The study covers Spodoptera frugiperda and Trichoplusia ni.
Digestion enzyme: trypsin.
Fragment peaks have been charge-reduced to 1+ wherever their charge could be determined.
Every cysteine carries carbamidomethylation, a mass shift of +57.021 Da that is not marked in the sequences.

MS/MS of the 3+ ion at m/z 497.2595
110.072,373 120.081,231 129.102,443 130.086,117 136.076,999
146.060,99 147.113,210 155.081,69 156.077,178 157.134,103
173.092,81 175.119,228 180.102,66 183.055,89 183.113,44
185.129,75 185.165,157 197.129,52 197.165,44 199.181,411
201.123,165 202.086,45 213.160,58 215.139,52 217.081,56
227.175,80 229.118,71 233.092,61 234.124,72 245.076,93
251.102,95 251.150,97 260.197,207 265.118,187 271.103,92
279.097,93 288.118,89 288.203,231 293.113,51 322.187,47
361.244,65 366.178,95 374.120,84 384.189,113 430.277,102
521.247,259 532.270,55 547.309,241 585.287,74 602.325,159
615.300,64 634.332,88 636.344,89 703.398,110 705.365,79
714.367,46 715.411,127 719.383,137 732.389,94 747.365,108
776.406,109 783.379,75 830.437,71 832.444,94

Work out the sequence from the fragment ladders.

The precursor, m/z 497.2595 with charge state 3+, has neutral mass 1488.757 Da.

y ions: C-terminus first, starting mass water plus a proton (19.018):
y1 156.077: +137.059 = H
y2 271.103: +115.026 = D
y3 384.189: +113.086 = L/I
y4 521.247: +137.058 = H
y5 634.332: +113.085 = L/I
y6 705.365: +71.033 = A
y7 776.406: +71.041 = A
Subtract the last y ion from the whole peptide (MH+): 713.36 = an unresolved gap

With a proton (1.007) as the starting point, the b ladder from the N-terminus reads:
b? 615.300: +614.293 = an unresolved gap
b? 714.367: +99.067 = V

Result: [614.293 Da]VAALHLDH, incomplete where a mass is shown. Mass does not tell L from I, so L stands for either.

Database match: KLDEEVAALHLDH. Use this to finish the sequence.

KLDEE accounts for the 614.293 gap (calc. 614.291).
The whole peptide comes to 1488.757 Da, against 1488.757 measured.

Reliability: 99%
Assignments: {"110.07": "imm. H", "156.08": "y1", "271.10": "y2", "366.18": "y3-H2O", "384.19": "y3", "521.25": "y4", "615.30": "b5", "634.33": "y5", "705.37": "y6", "714.37": "b6", "776.41": "y7"}